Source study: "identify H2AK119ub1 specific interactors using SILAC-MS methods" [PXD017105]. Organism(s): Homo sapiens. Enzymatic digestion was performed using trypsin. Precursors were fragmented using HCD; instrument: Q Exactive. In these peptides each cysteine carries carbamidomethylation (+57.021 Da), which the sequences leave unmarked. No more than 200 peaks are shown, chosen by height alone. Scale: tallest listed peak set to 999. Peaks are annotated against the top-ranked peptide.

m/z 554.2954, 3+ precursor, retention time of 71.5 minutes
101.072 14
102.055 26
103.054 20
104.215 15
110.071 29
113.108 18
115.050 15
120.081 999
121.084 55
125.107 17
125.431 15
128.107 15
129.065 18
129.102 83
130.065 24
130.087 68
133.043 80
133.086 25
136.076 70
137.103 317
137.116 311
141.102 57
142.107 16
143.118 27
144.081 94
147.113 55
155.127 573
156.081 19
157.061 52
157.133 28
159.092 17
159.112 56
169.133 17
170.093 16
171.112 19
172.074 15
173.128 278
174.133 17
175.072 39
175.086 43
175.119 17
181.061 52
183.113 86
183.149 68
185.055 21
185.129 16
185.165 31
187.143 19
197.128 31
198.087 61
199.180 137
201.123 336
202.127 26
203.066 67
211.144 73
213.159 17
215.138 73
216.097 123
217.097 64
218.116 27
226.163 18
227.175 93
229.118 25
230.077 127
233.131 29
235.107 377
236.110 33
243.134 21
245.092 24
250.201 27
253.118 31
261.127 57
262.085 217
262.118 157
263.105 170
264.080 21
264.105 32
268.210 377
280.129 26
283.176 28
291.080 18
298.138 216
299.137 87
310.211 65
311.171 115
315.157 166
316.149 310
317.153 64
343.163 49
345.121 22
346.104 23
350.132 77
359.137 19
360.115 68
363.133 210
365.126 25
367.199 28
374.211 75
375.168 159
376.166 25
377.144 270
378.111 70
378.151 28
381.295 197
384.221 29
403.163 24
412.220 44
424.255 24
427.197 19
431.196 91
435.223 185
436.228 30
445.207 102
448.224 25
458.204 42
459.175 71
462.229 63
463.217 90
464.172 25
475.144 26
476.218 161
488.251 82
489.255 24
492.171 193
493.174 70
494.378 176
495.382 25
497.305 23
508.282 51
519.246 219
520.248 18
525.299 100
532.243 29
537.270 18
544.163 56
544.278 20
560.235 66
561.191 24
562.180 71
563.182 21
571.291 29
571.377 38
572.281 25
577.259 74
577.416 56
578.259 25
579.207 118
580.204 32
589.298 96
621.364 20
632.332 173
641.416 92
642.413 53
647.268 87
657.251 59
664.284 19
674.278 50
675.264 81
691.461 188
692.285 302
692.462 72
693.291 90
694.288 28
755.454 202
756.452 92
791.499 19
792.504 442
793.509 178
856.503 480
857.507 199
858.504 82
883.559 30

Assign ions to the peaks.
155.127 is y1 | 268.210 is y2 | 381.295 is y3 | 494.378 is y4 | 641.416 is y5 | 755.454 is y6 | 856.503 is y7 | 201.123 is b2 | 316.149 is b3 | 463.217 is b4 | 577.259 is b5 | 692.285 is b6 | 137.116 is y1-H2O | 250.201 is y2-H2O | 577.416 is y5-CH4SO | 691.461 is y6-CH4SO | 792.504 is y7-CH4SO | 183.113 is b2-H2O | 298.138 is b3-H2O | 445.207 is b4-H2O | 560.235 is b5-NH3 | 674.278 is b6-H2O | 675.264 is b6-NH3 | 173.128 is a2 | 435.223 is a4 | 343.163 is NDI internal | 345.121 is TNM[Oxidation]-H2O internal | 350.132 is SDF internal | 363.133 is TNM[Oxidation] internal | 374.211 is M[Oxidation]LL internal | 375.168 is NM[Oxidation]L internal | 377.144 is DFN internal | 476.218 is ITNM[Oxidation] internal | 488.251 is NM[Oxidation]LL internal | 492.171 is DFND internal | 120.081 is F immonium | 121.084 is F immonium iso1 | 174.133 is a2 iso1 | 202.127 is b2 iso1 | 317.153 is b3 iso1 | 436.228 is a4 iso1 | 489.255 is NM[Oxidation]LL internal iso1 | 493.174 is DFND internal iso1 | 495.382 is y4 iso1 | 578.259 is b5 iso1 | 642.413 is y5 iso1 | 692.462 is y6-CH4SO iso1 | 693.291 is b6 iso1 | 694.288 is b6 iso2 | 756.452 is y6 iso1 | 793.509 is y7-CH4SO iso1 | 857.507 is y7 iso1 | 858.504 is y7 iso2

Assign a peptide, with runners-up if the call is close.
LSDFNDITNM[Oxidation]LLLK[Label:13C(6)15N(2)] - near certain

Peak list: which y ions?
y1, y2, y3, y4, y5, y6 and y7.

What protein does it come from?
DNA-dependent protein kinase catalytic subunit (PRKDC, P78527), residues 3656 to 3669.

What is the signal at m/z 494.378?
m/z 494.378 is assigned as y4, that is, the last 4 residues (LLLK), charge 1+.